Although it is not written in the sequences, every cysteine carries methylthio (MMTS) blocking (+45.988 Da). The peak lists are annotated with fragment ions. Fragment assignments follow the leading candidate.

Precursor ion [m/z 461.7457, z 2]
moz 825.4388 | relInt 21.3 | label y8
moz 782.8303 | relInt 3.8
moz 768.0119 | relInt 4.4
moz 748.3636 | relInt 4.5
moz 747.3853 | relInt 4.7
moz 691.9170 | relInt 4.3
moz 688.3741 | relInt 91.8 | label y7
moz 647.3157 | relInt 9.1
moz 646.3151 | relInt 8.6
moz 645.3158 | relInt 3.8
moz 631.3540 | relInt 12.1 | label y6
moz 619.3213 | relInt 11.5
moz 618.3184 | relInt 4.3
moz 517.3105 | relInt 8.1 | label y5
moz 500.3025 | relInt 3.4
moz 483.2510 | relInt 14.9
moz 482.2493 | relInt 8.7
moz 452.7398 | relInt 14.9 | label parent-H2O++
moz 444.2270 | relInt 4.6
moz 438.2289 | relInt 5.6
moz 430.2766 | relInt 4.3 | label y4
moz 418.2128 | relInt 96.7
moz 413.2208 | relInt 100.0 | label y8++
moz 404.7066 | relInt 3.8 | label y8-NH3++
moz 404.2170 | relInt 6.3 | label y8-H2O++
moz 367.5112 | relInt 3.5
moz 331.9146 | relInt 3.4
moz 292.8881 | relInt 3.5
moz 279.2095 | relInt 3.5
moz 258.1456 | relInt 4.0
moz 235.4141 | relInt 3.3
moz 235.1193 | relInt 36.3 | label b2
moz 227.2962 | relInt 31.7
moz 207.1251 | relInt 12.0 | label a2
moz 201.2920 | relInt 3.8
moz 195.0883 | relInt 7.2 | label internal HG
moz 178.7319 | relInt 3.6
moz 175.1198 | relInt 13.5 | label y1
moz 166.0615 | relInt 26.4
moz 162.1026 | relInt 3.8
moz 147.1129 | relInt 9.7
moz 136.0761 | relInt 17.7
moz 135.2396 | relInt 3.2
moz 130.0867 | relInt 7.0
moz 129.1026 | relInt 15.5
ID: PHGNSGVVR
Est. probability: 99%
Close rivals: nothing close
Molecular formula: C38H63N15O12 | Precursor error: -1.3 ppm | Explained intensity: 50%

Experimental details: This sample is of Arabidopsis thaliana origin. The study tests whether the nine ATG8 isoforms of Arabidopsis thaliana have specialised functions, using a nonuple atg8 mutant complemented with single isoforms. Proximity labelling proteomics (TurboID fused to ATG8A or ATG8H, with TurboID alone as control) in seedlings under nitrogen starvation or control medium identifies isoform-specific interactors. The sample: strain: Col-0; material: seedlings, 7-day-old; extract: streptavidin pull-down of biotinylated proteins, on-bead trypsin digest. Proteins were subjected to digestion with trypsin. The mass spectrometer used was Orbitrap Exploris 480, with HCD as the fragmentation method.